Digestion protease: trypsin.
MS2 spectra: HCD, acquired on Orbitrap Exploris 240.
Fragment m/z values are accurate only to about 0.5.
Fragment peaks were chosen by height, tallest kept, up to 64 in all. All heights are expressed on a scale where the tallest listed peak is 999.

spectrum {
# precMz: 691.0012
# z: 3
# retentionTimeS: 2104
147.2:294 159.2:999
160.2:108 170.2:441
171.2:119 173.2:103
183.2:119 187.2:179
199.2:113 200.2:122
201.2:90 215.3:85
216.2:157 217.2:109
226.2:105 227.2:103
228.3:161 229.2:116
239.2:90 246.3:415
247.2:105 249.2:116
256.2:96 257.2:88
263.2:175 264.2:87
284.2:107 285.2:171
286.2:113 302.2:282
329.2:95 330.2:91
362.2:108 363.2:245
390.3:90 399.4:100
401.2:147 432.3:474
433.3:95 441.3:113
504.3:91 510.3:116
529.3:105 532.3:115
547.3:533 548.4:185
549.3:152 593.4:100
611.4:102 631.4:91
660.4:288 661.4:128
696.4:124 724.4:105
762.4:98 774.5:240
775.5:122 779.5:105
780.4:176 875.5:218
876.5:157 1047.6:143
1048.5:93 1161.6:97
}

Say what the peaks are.
y1+ +K: 147.2
y2+ +V: 246.3
y4+ +GE: 432.3
y5+ +D: 547.3
y6+ +I: 660.4
y7+ +N: 774.5
y8+ +T: 875.5
y10+ +GD: 1047.6
y11+ +N: 1161.6
b2+ +WP: 284.2
b5+ +QHF: 696.4
b6++ +T: 399.4
y2-H2O+: 228.3
y5-H2O+: 529.3
b6-H2O+: 779.5
b6-NH3+: 780.4
a2+: 256.2
b4-NH3+ or b9-H2O++: 532.3
W immonium: 159.2
y4+ M+1: 433.3
y5+ M+1: 548.4
y6+ M+1: 661.4
y7+ M+1: 775.5
y8+ M+1: 876.5
y10+ M+1: 1048.5

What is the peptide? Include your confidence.
WPQHFTLNGDTNIDGEVK
Probability: 0.99
Competing matches: nothing close

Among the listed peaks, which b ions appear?
b2, b5 and b6.